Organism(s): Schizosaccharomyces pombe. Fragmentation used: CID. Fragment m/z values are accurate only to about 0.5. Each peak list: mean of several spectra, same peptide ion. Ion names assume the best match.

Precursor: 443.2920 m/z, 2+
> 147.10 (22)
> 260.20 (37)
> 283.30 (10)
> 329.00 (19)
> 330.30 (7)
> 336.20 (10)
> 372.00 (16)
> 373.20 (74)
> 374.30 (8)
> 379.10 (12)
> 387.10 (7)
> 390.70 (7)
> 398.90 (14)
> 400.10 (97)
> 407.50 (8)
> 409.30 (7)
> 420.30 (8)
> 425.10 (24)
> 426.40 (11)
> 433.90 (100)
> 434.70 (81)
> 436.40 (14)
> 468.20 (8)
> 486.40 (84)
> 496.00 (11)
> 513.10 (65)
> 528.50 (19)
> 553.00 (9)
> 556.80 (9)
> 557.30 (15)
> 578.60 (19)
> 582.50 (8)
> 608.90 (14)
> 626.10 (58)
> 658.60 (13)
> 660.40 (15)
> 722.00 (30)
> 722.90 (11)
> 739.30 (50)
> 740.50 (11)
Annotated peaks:
  433.90 precursor-H2O 2+
  400.10 b4
  486.40 y4
  373.20 y3
  513.10 b5
  626.10 b6
  739.30 b7
  260.20 y2
  147.10 y1
  329.00 b3
  557.30 y5
  374.30 y3 isotope
  468.20 y4-H2O
Proposed sequence: EKAALLLK
Conf.: 99%
Competing matches: none in contention
Mods: none
Formula: C41H76N10O11
Backbone bonds with an ion: 5 of 7
From protein: NuA4 acetyltransferase complex subunit Tra2 (tra2, Q10064)
Order taken from the database: E1-A3